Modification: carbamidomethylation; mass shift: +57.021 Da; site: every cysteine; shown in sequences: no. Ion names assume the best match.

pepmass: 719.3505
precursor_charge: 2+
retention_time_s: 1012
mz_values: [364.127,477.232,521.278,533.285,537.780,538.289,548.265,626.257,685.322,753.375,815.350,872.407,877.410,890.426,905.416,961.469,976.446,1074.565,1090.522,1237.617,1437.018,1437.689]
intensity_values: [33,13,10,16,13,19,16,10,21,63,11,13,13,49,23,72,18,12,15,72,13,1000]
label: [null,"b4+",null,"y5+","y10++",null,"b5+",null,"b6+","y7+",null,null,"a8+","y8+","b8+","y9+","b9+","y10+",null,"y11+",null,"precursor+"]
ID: AEYLAHGYAISDK
Confidence in the match: 0.99
Monoisotopic mass: 1436.6936 Da; Matched intensity: 92%; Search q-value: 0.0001; From protein: RRM domain-containing protein (PDIGIT_LOCUS13774, A0A9W4XR55); Organism: Periconia digitata; Order not shown by the fragments: A1-E2, G7-Y8, I10-K13

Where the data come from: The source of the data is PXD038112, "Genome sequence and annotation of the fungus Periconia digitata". Sample origin: Periconia digitata. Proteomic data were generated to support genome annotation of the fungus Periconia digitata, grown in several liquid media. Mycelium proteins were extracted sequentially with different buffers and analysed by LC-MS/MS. Sample details: strain: Y3 (CNCM I-4278); material: mycelium. Digest: trypsin. The mass spectrometer used for acquisition was timsTOF Pro.